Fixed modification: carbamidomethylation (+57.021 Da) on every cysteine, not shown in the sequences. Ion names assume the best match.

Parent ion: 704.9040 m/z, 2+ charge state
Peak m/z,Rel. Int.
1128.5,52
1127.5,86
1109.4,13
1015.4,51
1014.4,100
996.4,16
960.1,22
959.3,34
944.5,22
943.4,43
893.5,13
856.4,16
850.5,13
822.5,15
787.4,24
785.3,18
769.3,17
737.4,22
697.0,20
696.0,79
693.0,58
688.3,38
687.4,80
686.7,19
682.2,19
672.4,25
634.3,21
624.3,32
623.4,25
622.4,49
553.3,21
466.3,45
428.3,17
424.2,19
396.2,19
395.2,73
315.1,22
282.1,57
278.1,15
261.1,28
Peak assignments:
282.1 y2
395.2 y3
396.2 y3 13C
466.3 y4
622.4 y6
623.4 y6 13C
696.0 precursor-H2O²⁺
769.3 b8-H2O
787.4 b8
822.5 y8
893.5 y9
943.4 b10
944.5 b10 13C
996.4 b11-H2O
1014.4 b11
1015.4 b11 13C
1127.5 b12
1128.5 b12 13C
Sequence: SSVLEALSGVALPR[Label:13C(6)15N(4)]
Probability correct: 85%
Runners-up: none in contention
Modifications: a heavy SILAC label on R14; Molecular formula: C55[13C]6H107N13[15N]4O20; Error: -1.9 ppm; Backbone bonds with an ion: 6 of 13; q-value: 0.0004

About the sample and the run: Biological source: Homo sapiens. Digestion of the proteins employed trypsin. Mass spectrometer: LTQ Orbitrap Velos. Fragments were measured at unit resolution, so match them within 0.5 m/z.